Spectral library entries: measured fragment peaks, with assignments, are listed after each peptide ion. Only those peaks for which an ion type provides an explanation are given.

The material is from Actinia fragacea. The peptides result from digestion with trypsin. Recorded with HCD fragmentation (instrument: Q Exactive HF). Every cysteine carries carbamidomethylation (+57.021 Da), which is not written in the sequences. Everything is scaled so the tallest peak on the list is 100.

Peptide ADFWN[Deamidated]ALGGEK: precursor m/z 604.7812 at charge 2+
102.055 : 10 = immonium E
120.081 : 100 = immonium F
129.102 : 41 = y1-H2O
147.112 : 19 = y1
159.091 : 31 = immonium W
187.071 : 11 = b2
390.196 : 23 = y4
503.281 : 19 = y5
574.316 : 25 = y6
689.344 : 70 = y7
875.420 : 27 = y8
1022.493 : 13 = y9
Confidence: 99%